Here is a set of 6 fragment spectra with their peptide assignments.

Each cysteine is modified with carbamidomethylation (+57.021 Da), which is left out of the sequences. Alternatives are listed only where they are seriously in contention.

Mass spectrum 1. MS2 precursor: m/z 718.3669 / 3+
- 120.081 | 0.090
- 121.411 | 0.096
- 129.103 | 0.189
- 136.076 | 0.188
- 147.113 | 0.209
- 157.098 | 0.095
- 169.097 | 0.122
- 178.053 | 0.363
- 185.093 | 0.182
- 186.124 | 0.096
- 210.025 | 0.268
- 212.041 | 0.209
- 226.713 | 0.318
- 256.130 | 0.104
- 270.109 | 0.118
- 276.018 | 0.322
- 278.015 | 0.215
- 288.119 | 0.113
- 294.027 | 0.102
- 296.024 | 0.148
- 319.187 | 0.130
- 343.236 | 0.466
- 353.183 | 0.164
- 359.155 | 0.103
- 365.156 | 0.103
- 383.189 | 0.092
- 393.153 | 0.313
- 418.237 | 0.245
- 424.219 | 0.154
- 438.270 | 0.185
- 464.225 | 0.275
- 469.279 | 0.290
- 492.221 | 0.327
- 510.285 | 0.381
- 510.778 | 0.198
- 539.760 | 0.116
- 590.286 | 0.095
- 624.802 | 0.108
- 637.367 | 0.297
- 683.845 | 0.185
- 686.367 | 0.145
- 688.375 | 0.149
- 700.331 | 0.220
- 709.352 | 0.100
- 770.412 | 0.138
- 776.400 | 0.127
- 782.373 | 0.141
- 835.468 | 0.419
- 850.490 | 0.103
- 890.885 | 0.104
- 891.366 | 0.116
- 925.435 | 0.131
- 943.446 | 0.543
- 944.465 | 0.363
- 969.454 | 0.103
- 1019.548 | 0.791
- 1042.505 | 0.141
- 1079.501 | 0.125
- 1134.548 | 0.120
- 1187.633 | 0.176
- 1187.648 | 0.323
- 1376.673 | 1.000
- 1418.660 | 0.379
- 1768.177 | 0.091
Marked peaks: y1-H2O (129.103), y1 (147.113), PAS internal (256.130), b3-H2O (270.109), b3 (288.119), y6^2+ (319.187), PASP internal (353.183), b4 (359.155), y8^2+ (418.237), PASPA internal (424.219), y4 (469.279), y10^2+ (510.285), y6 (637.367), y14^2+ (686.367), y16^2+ (770.412), b9 (782.373), y8 (835.468), y10 (1019.548), b13 (1134.548), y12 (1187.648)
Call: ESAAPASPAPSPAPSPTPAPPQK
Estimated confidence: 90%
Competing matches: none close
Formula: C95H149N25O32; From protein: MAP7 domain-containing protein 1 (MAP7D1, Q3KQU3); Observed mass: 2152.079 Da

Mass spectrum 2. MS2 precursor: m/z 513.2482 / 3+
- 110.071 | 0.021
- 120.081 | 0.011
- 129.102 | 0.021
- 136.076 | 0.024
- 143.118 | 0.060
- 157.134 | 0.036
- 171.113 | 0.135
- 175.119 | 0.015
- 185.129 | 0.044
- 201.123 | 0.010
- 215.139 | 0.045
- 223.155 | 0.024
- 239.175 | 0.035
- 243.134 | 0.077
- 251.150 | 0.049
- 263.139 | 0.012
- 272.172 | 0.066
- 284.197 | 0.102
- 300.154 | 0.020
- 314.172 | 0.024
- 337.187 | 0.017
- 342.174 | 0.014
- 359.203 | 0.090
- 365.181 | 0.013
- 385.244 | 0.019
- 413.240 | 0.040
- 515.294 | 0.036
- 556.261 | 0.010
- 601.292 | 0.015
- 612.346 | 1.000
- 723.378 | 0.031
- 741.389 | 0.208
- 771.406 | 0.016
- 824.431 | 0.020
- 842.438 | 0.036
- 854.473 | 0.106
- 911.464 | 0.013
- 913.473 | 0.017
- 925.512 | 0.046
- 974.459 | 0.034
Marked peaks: Imm-H (110.071), y1-H2O (129.102), a2 (215.139), b2 (243.134), y9^2+ (556.261), y8 (974.459)
Call: IESPHPVDWNDTK
Estimated confidence: 90%
Competing matches: none close
Formula: C68H100N18O23; From protein: ATP-dependent DNA/RNA helicase DHX36 (DHX36, Q9H2U1); Observed mass: 1536.723 Da

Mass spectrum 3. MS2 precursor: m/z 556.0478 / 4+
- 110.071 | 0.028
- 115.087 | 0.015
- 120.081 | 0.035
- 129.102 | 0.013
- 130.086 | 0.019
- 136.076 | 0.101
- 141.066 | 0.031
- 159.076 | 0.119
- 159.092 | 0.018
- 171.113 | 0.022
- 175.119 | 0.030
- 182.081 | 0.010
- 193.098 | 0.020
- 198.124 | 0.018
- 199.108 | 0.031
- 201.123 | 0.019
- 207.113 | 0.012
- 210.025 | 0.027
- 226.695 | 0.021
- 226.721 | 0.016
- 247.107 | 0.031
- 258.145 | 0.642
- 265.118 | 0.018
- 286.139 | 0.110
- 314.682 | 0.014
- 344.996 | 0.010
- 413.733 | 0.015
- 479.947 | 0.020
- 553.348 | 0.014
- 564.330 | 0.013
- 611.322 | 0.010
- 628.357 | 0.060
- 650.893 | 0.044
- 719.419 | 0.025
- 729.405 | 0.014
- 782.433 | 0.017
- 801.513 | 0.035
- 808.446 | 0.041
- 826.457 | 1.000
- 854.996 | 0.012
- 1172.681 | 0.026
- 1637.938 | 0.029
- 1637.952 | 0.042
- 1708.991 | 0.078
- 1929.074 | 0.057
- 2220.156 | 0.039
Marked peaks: Imm-H (110.071), Imm-F (120.081), Imm-Y (136.076), y1 (175.119), a2 (265.118), y11^3+ (479.947), y10^2+ (650.893), y11^2+ (719.419), y6 (801.513), y14^2+ (854.996), y9 (1172.681), y13 (1637.952), y14 (1708.991), y16 (1929.074)
Call: EYGYASLHKELEPFLLRR
Estimated confidence: 90%
Competing matches: none close
Formula: C103H157N27O28; From protein: Chromodomain-helicase-DNA-binding protein 1 (CHD1, O14646); Observed mass: 2220.162 Da

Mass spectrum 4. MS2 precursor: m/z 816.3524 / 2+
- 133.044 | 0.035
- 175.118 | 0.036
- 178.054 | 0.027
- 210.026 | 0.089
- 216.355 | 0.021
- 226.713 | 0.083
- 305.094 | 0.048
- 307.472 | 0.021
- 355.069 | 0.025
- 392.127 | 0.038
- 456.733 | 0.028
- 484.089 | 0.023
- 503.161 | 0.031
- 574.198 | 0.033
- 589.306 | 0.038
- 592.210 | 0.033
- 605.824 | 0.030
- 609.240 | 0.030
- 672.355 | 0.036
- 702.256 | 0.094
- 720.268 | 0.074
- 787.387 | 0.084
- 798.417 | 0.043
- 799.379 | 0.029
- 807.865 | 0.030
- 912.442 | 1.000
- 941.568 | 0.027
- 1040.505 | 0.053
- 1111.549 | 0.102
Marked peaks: Imm-C(cam) (133.044), y1 (175.118), b3 (305.094), b4 (392.127), y8^2+ (456.733), b5-H2O (503.161), b6-H2O (574.198), y5 (589.306), b6 (592.210), b7-H2O (702.256), b7 (720.268), y8 (912.442), y9 (1040.505), y10 (1111.549)
Call: SGCSEAQPPESPETR
Estimated confidence: 90%
Competing matches: none close
Formula: C64H102N20O28S; From protein: Transforming acidic coiled-coil-containing protein 3 (TACC3, Q9Y6A5); Observed mass: 1630.690 Da

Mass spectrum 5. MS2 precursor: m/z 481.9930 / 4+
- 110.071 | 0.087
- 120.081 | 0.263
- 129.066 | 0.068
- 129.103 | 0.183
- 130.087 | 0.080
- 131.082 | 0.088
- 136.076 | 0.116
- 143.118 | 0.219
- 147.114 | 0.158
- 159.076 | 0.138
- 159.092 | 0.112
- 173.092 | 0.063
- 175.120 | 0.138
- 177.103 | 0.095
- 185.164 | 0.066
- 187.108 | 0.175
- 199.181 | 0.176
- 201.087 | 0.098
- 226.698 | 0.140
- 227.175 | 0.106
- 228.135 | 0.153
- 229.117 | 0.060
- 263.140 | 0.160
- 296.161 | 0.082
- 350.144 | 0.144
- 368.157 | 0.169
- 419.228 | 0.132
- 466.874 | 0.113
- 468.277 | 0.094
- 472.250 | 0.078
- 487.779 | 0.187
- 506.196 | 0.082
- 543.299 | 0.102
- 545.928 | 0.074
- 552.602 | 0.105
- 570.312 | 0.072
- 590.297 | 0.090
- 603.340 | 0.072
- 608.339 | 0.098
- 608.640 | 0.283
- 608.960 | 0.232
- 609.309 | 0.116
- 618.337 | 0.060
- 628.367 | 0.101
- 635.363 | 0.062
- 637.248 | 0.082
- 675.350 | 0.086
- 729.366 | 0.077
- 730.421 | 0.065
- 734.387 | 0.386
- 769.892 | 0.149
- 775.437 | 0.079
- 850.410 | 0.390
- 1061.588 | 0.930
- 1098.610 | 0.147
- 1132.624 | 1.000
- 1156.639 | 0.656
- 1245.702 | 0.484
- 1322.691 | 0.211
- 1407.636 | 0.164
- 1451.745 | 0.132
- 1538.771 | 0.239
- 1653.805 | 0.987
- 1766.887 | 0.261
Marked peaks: Imm-H (110.071), a2 (131.082), Imm-Y (136.076), b2 (159.076), y1 (175.120), y8^2+ (468.277), y16^3+ (608.640), y10^2+ (618.337), y13^2+ (769.892), y9 (1098.610), y11 (1322.691), y12 (1451.745), y13 (1538.771), b15 (1653.805), y15 (1766.887)
Call: TGLDSESHYRPELPAPR
Estimated confidence: 99%
Competing matches: none close
Formula: C83H129N25O28; From protein: Phosphatidylinositol 3-kinase regulatory subunit beta (PIK3R2, O00459); Observed mass: 1923.943 Da

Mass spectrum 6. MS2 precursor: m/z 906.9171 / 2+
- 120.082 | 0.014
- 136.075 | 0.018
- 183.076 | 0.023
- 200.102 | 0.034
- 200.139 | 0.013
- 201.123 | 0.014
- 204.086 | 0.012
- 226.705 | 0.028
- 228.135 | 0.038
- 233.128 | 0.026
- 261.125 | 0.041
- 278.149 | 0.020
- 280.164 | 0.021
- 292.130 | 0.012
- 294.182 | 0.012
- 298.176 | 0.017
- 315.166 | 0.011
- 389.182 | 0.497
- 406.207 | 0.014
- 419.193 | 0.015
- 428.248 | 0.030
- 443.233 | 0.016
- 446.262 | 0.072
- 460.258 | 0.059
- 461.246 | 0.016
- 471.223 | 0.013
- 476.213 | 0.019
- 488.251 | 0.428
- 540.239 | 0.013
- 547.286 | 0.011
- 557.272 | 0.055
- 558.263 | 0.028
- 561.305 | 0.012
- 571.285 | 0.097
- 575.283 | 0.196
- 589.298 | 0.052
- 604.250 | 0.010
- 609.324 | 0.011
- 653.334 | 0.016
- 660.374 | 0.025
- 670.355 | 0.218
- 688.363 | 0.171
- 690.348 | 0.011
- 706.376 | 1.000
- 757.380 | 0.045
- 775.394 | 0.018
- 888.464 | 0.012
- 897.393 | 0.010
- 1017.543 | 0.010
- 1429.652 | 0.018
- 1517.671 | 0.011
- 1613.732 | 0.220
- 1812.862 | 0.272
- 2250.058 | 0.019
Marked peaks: Imm-F (120.082), b2-NH3 (183.076), b2 (200.102), y2 (294.182), b5 (471.223), b6-H2O (540.239), b6 (558.263), y12 (1429.652), y14 (1613.732)
Call: AQPSSSEDELDNVFFK
Estimated confidence: 90%
Competing matches: none close
Formula: C79H117N19O30; From protein: Rho GTPase-activating protein 21 (ARHGAP21, Q5T5U3); Observed mass: 1811.820 Da

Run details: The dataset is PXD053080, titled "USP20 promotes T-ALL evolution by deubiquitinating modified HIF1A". Sample species: Homo sapiens. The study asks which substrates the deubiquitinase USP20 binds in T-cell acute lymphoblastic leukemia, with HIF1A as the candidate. The protein sample was treated with trypsin for digestion. Acquired on Orbitrap Exploris 480. The software merged each recognised isotope cluster into one peak at charge 1.